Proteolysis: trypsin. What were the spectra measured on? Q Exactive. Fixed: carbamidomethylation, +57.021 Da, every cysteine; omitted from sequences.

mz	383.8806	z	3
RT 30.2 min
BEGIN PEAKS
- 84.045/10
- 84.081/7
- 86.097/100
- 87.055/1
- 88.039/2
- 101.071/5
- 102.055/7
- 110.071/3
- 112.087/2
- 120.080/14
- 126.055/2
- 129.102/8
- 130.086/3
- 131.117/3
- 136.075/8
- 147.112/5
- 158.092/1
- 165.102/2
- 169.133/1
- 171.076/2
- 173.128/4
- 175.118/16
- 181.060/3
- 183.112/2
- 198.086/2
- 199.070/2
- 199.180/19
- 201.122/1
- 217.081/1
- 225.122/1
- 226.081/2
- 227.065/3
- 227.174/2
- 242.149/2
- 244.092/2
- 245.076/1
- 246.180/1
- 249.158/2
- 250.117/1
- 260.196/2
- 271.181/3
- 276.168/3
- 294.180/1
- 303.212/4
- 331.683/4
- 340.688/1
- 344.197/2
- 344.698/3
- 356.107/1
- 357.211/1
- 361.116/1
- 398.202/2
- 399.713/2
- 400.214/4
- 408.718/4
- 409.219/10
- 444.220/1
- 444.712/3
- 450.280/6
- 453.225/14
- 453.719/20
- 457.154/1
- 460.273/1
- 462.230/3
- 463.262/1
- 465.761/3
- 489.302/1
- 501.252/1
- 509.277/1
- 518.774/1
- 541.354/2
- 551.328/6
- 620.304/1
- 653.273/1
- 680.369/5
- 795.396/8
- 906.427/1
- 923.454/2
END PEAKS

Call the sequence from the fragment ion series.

A precursor at m/z 383.8806 with charge 3+ means a neutral mass of 1148.620 Da.

With water plus a proton (19.018) as the starting point, the y ladder from the C-terminus reads:
y1 175.118: +156.100 = R
y2 303.212: +128.094 = K
y3 450.280: +147.068 = F
y4 551.328: +101.048 = T
y5 680.369: +129.041 = E
y6 795.396: +115.027 = D
y7 923.454: +128.058 = Q
Step from the final y ion to the whole peptide (MH+): 226.17 = possibly L/I + L/I

These singly charged ions give only part of the sequence: [gap 226.17]QDETFKR.

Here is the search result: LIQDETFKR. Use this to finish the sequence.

LI accounts for the 226.17 gap (calc. 226.168).
Peptide mass: 1148.619 Da (calculated).

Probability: 0.99
Peak identities:
- 84.045: imm E-H2O
- 84.081: imm K-NH3
- 86.097: imm L/I
- 88.039: imm D
- 101.071: imm Q
- 102.055: imm E
- 112.087: imm R-NH3
- 120.080: imm F
- 158.092: y1-NH3+
- 175.118: y1+
- 199.180: a2+
- 217.081: internal DE-CO
- 227.065: internal DE-H2O
- 227.174: b2+
- 242.149: internal IQ
- 244.092: internal QD
- 245.076: internal DE
- 276.168: y4++
- 303.212: y2+
- 331.683: y5-H2O++
- 340.688: y5++
- 398.202: y6++
- 450.280: y3+
- 453.225: y7-H2O++
- 453.719: y7-NH3++
- 462.230: y7++
- 518.774: y8++
- 551.328: y4+
- 680.369: y5+
- 795.396: y6+
- 906.427: y7-NH3+
- 923.454: y7+